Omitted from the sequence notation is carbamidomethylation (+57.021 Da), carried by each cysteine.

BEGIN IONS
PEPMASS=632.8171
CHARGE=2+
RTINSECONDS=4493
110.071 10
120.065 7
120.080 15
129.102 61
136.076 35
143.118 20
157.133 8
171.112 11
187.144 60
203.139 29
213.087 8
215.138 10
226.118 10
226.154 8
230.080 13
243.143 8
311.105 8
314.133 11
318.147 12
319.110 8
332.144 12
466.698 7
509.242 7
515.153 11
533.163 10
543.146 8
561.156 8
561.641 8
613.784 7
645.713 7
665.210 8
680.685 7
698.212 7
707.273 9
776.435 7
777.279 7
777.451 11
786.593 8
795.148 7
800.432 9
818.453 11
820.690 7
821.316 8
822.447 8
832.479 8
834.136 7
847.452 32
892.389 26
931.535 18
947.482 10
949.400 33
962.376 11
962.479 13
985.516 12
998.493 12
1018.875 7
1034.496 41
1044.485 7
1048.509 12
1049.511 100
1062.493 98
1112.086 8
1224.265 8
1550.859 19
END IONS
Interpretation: GLM[+15.9949]EEMNKLLA, secure
Modifications: oxidation on M3
Molecular formula: C53H93N13O18S2
Intensity explained: 30%
Protein: Ena/VASP-like protein (EVL, Q9UI08)
Protein positions: 266-276
Ions assigned: 143.12 is a2; 171.11 is b2; 203.14 is y2; 318.15 is b3; 466.70 is b8-NH3 2+; 707.27 is b6; 800.43 is y7-H2O; 821.32 is b7; 947.48 is y8; 949.40 is b8; 998.49 is b9-CH4SO; 1034.50 is a9; 1044.49 is b9-H2O; 1062.49 is b9

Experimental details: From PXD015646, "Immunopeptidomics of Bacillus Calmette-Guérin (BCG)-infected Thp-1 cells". Sample details: organism: Homo sapiens infected with Mycobacterium bovis BCG; strain: THP-1; material: macrophage-like cells (PMA-differentiated); treatment: infection with BCG-GFP; extract: HLA class I-bound peptides (W6/32 immunoprecipitation); fraction: pooled even HPLC fractions. Undigested sample; no protease applied. Spectra were acquired on Orbitrap Fusion Lumos.